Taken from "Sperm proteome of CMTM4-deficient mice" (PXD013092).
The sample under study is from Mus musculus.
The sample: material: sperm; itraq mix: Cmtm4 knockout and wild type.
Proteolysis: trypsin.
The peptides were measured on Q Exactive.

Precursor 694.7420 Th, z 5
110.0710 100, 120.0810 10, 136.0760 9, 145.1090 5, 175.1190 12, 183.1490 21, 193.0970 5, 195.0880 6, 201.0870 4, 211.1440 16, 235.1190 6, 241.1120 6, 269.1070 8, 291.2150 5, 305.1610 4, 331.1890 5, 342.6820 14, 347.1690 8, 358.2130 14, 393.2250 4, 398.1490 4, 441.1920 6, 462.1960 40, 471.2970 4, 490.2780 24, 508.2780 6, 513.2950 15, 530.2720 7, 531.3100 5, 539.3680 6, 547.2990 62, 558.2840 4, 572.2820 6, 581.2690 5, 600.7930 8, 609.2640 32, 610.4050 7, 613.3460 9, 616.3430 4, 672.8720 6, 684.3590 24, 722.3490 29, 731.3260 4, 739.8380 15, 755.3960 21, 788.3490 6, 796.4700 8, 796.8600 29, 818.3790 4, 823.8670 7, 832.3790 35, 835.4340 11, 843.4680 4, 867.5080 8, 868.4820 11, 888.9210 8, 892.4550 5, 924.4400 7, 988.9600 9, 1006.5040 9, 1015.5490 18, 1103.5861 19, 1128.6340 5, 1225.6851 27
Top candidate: [iTRAQ4plex]-SDDFLLGNHGYDNALAEMHPIFLAHGPAFR
ID confidence: 0.99
Other possibilities: none
PTMs: an iTRAQ 4-plex tag on the N-terminus; Monoisotopic mass: 3468.6795 Da; Cleavages seen: 25 of 29; Species: Mus musculus; Residues whose order the peaks leave open: S1-D2, Y11-D12, M18-H19, A28-F29
Explained peaks:
110.0710 100 H immonium, 120.0810 10 F immonium, 136.0760 9 Y immonium, 145.1090 5 intact tag, 175.1190 12 y1, 183.1490 21 internal PI-CO, 193.0970 5 n/a, 195.0880 6 internal HG, 201.0870 4 internal AE, 211.1440 16 internal PI, 235.1190 6 internal HP, 241.1120 6 internal MH-CO, 269.1070 8 internal MH, 291.2150 5 n/a, 305.1610 4 y2-NH3, 331.1890 5 n/a, 342.6820 14 y6^2, 347.1690 8 b2, 358.2130 14 internal PIF, 393.2250 4 y3, 398.1490 4 internal EMH, 441.1920 6 n/a, 462.1960 40 b3, 471.2970 4 internal PIFL, 490.2780 24 y4, 508.2780 6 y9^2, 513.2950 15 n/a, 530.2720 7 y5-NH3, 531.3100 5 n/a, 539.3680 6 n/a, 547.2990 62 y5, 558.2840 4 n/a, 572.2820 6 b9^2, 581.2690 5 a4, 600.7930 8 b10^2, 609.2640 32 b4, 610.4050 7 n/a, 613.3460 9 y11^2, 616.3430 4 n/a, 672.8720 6 n/a, 684.3590 24 y6, 722.3490 29 b5, 731.3260 4 b12-NH3^2, 739.8380 15 b12^2, 755.3960 21 y7, 788.3490 6 b13-NH3^2, 796.4700 8 n/a, 796.8600 29 b13^2, 818.3790 4 n/a, 823.8670 7 b14-NH3^2, 832.3790 35 b14^2, 835.4340 11 b6, 843.4680 4 n/a, 867.5080 8 n/a, 868.4820 11 y8, 888.9210 8 b15^2, 892.4550 5 b7, 924.4400 7 b16^2, 988.9600 9 b17^2, 1006.5040 9 b8, 1015.5490 18 y9, 1103.5861 19 n/a, 1128.6340 5 y10, 1225.6851 27 y11